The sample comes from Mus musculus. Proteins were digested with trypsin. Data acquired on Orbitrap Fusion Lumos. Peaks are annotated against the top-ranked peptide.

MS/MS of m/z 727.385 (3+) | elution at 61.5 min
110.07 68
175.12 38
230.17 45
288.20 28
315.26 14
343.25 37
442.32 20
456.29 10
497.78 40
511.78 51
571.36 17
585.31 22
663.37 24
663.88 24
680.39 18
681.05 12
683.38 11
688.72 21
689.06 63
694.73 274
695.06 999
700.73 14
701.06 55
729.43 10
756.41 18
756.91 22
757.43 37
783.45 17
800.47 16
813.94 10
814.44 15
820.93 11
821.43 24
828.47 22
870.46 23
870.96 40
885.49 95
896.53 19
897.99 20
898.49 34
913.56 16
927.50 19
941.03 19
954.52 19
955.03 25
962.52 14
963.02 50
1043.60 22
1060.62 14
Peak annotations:
- imm(H), 110.07
- y1, 175.12
- tag ion, 230.17
- y2, 288.20
- a1, 315.26
- b1, 343.25
- b2, 442.32
- y4-H3PO4, 456.29
- b8²⁺, 511.78
- b3, 571.36
- b9²⁺, 585.31
- y12-H3PO4²⁺, 663.37
- y12-H3PO4²⁺ iso1, 663.88
- precursor-H3PO4³⁺, 694.73
- a5, 729.43
- y14-H3PO4²⁺, 756.41
- y14-H3PO4²⁺ iso1, 756.91
- b5, 757.43
- y7-H3PO4, 800.47
- b13²⁺, 813.94
- b13²⁺ iso1, 814.44
- y15-H3PO4²⁺, 820.93
- b6, 828.47
- y16-H3PO4²⁺, 870.46
- y16-H3PO4²⁺ iso1, 870.96
- b7, 885.49
- b15-H3PO4²⁺, 897.99
- b15-H3PO4²⁺ iso1, 898.49
- y8-H3PO4, 913.56
- b16-H3PO4²⁺, 954.52
- b16-H3PO4²⁺ iso1, 955.03
- y9-H3PO4, 1060.62
Candidate sequences:
1. (+229.16)-LVEGEAGHFLTSRVS(+79.97)LR (highly likely)
Modifications: a TMT 6/10/11-plex tag on the N-terminus and phosphorylation on S15
Elemental formula: C90[13C]4H156N26[15N]O30P
Theoretical neutral mass: 2179.1354 Da
Share of listed intensity explained: 44%
Bonds covered: 11 of 16
Protein: Stromal interaction molecule 1 (Stim1, A0A1B0GRA5)
Residues whose order the peaks leave open: G4-E5, L10-R13, V14-S15